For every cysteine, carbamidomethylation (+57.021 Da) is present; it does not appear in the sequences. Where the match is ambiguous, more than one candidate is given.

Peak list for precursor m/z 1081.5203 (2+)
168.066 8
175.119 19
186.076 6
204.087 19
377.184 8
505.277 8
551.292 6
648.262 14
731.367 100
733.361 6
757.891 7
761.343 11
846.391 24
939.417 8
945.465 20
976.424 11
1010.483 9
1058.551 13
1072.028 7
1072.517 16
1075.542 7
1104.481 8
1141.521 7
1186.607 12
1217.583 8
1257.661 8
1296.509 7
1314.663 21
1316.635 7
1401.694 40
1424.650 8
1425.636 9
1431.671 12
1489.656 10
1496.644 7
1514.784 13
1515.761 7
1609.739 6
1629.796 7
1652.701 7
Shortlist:
1. AAEGGFDISGAQIVDPEKSDR: 0.99
Modifications: none
Formula: C91H144N26O35
Share of listed intensity explained: 75%
Backbone bonds with an ion: 14 of 20
Neutral mass: 2161.026 Da
Stretches of unproven order: E3-F6, P16-E17, S19-D20
Assignments:
m/z 175.119: y1
m/z 377.184: y3
m/z 505.277: y4
m/z 648.262: b7
m/z 731.367: y6
m/z 757.891: y14++
m/z 761.343: b8
m/z 846.391: y7
m/z 945.465: y8
m/z 976.424: b11
m/z 1010.483: y19++
m/z 1058.551: y9
m/z 1072.517: parent-H2O++
m/z 1104.481: b12
m/z 1186.607: y10
m/z 1217.583: b13
m/z 1257.661: y11
m/z 1314.663: y12
m/z 1316.635: b14
m/z 1401.694: y13
m/z 1431.671: b15
m/z 1514.784: y14
m/z 1629.796: y15

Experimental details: The protease used was trypsin.